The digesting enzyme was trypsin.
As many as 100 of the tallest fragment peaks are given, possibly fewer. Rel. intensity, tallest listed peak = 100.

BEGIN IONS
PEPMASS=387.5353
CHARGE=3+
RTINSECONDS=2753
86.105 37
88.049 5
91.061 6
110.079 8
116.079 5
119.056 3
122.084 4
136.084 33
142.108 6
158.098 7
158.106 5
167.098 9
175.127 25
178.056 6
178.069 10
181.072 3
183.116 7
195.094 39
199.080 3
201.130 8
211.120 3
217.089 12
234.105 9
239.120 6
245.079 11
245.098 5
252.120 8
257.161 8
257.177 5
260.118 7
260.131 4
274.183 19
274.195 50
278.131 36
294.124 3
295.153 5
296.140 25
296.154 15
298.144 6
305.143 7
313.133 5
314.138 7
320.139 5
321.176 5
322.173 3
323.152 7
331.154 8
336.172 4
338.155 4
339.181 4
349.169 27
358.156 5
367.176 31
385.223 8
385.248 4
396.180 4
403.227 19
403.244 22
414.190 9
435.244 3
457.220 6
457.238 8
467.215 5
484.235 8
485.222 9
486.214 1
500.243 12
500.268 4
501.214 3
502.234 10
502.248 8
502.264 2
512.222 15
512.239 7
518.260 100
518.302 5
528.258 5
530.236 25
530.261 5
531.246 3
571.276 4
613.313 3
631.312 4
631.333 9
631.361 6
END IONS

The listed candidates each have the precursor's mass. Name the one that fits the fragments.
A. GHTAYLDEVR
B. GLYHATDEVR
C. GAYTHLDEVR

The answer is A, GHTAYLDEVR. Number of matched b and y ions: 7 for A, 3 for B and 5 for C.

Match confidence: almost certain, 99%
Assignments: 257.161 [y2-NH3]; 274.183 [y2]; 296.140 [b3]; 349.169 [b4-H2O]; 367.176 [b4]; 385.223 [y3-H2O]; 403.227 [y3]; 500.243 [y4-H2O]; 512.222 [b5-H2O]; 518.260 [y4]; 530.236 [b5]; 631.333 [y5]